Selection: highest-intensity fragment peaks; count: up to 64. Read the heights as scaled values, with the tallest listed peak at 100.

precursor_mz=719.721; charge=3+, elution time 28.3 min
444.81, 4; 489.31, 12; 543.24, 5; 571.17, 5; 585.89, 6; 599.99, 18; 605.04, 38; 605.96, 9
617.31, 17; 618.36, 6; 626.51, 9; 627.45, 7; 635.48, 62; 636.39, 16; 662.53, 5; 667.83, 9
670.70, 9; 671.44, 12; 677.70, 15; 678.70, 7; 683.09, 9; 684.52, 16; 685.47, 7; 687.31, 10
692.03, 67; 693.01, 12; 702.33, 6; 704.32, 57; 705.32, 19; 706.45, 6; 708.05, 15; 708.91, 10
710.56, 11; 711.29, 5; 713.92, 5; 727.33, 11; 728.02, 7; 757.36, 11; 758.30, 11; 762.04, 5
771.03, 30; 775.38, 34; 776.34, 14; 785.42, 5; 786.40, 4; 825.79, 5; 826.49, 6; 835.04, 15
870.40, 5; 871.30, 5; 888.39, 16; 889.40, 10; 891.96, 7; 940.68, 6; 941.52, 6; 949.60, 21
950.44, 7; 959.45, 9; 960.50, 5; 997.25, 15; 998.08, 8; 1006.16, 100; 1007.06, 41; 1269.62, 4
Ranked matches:
#1 LESLKQEQEIALASQNDIK - very high, 99%
PTMs: none
Chemical formula: C92H157N25O34
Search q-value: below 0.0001
Precursor neutral mass: 2156.141 Da
Assignments: 1006.16 is b18 2+, 692.03 is b12 2+, 635.48 is b11 2+, 704.32 is y6, 775.38 is y7, 771.03 is b14 2+, 949.60 is b17 2+, 705.32 is y6 iso1, 599.99 is b10 2+, 617.31 is y5, 888.39 is y8, 835.04 is b15 2+, 997.25 is b18-H2O 2+, 776.34 is y7 iso1, 489.31 is y4, 671.44 is a6, 757.36 is y7-H2O, 727.33 is b13 2+, 687.31 is y6-NH3, 889.40 is y8 iso1, 959.45 is y9, 683.09 is b12-H2O 2+, 626.51 is b11-H2O 2+, 891.96 is b16 2+, 618.36 is y5 iso1, 941.52 is y9-H2O, 870.40 is y8-H2O, 960.50 is y9 iso1, 762.04 is b14-H2O 2+, 444.81 is y8 2+, 1269.62 is b11

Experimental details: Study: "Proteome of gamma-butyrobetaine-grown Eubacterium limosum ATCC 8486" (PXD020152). The origin of the sample is Eubacterium limosum. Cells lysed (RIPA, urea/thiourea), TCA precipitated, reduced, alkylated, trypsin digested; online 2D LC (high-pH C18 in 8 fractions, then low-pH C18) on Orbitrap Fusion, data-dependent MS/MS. Sample conditions: strain: ATCC 8486; genome: CP019962.1; material: cells; treatment: gamma-butyrobetaine as growth substrate; dose: 50 mM; medium: defined anaerobic low salt medium. The protein sample was treated with trypsin for digestion. Acquisition instrument: Orbitrap Fusion. Fragments were measured at unit resolution, so match them within 0.5 m/z.